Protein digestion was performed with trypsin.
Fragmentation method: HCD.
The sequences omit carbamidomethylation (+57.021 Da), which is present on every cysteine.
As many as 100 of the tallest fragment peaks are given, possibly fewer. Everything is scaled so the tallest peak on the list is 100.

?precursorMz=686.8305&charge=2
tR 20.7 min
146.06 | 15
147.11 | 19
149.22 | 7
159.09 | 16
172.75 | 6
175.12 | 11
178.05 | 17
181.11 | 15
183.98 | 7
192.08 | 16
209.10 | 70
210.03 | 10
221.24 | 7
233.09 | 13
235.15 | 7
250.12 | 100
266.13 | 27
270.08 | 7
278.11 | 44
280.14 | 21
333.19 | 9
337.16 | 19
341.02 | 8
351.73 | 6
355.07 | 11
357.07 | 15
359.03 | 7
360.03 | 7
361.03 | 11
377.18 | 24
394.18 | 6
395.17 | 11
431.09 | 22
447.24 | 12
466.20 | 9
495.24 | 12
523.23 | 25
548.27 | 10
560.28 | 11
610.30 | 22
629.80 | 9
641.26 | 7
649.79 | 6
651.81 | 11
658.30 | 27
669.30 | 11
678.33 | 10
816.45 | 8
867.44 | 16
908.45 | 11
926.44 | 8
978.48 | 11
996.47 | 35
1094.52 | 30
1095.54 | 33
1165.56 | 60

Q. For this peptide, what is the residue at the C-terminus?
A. Residue: lysine (K).

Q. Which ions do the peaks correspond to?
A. y1 +K (147.11), y2 +W (333.19), y3 +N (447.24), y4 +Y (610.30), y6 +EK (867.44), y7 +E (996.47), y8 +V (1095.54), y8²⁺ (548.27), y9²⁺ +Y (629.80), b2 +NY (278.11), b3 +V (377.18), b7 (926.44), y7-H2O (978.48), a2 (250.12), parent-NH3²⁺ (678.33), W immonium (159.09)

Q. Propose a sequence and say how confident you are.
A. NYVEEKYNWK
Reliability: 0.99